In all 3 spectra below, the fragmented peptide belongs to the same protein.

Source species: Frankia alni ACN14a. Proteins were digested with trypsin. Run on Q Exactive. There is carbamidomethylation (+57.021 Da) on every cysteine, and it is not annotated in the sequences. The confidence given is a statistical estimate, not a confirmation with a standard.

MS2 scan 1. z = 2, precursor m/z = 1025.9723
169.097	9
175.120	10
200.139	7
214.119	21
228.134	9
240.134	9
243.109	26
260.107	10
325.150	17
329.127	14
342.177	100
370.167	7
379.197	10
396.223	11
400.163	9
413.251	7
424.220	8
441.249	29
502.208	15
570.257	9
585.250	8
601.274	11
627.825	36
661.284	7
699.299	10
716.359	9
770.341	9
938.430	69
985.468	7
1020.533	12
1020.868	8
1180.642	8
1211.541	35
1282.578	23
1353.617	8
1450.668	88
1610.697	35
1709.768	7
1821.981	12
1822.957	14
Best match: VNQVCPAAWSPAAEEYMK
Estimated probability: 0.99
Peak assignments: 169.097: int. PA, 200.139: int. QV-28, 214.119: b2, 228.134: int. QV, 240.134: int. PAA, 243.109: int. NQ, 260.107: int. VC, 325.150: b3-17, 329.127: int. CPA, 342.177: b3, 400.163: int. CPAA, 413.251: a4, 424.220: b4-17, 441.249: b4, 502.208: int. NQVC, 570.257: y4, 601.274: b5, 661.284: int. PAAEEY, 699.299: y5, 770.341: y6, 938.430: y8, 1211.541: y10, 1282.578: y11, 1353.617: y12, 1450.668: y13, 1709.768: y15

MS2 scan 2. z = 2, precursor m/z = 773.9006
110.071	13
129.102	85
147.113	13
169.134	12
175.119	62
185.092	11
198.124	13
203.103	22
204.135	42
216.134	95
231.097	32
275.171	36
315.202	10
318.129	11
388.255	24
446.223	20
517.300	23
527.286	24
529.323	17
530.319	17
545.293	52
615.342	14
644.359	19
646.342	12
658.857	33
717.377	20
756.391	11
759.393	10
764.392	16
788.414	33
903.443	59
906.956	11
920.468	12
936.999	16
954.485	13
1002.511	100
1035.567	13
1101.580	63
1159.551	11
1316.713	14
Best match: TESKVVDAAEELAGK
Estimated probability: 0.99
Peak assignments: 129.102: y1-18, 147.113: y1, 198.124: int. SK-18, 203.103: a2, 204.135: y2, 216.134: int. SK, 231.097: b2, 275.171: y3, 315.202: int. SKV, 318.129: b3, 388.255: y4, 446.223: b4, 517.300: y5, 527.286: b5-18, 545.293: b5, 615.342: y12(2+), 644.359: b6, 646.342: y6, 658.857: y13(2+), 717.377: y7, 759.393: b7, 788.414: y8, 903.443: y9, 1002.511: y10, 1101.580: y11, 1159.551: b11, 1316.713: y13

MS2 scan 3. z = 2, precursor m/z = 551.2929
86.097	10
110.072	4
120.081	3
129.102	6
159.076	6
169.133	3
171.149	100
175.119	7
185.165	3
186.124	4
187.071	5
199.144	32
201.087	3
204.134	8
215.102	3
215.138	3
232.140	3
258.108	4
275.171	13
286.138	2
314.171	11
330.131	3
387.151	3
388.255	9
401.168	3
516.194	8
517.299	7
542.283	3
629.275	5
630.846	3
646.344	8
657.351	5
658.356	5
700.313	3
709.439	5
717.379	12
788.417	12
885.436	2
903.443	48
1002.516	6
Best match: VVDAAEELAGK
Estimated probability: 0.99
Peak assignments: 86.097: imm L/I, 129.102: y1-18, 159.076: int. DA-28, 171.149: a2, 186.124: y2-18, 187.071: int. DA, 199.144: b2, 201.087: int. AE, 204.134: y2, 215.102: int. VD, 258.108: int. DAA, 275.171: y3, 286.138: int. VDA, 314.171: b3, 330.131: int. AEE, 387.151: int. DAAE, 388.255: y4, 401.168: int. AAEE, 517.299: y5, 542.283: precursor-18(2+), 646.344: y6, 717.379: y7, 788.417: y8, 885.436: y9-18, 903.443: y9, 1002.516: y10

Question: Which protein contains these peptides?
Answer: Short-chain dehydrogenase, SDR family (FRAAL0321, Q0RTV1).

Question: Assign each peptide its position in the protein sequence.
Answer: TESKVVDAAEELAGK (46-60), VVDAAEELAGK (50-60), VNQVCPAAWSPAAEEYMK (190-207).

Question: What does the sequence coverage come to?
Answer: 33 of 262 residues, which is 13%.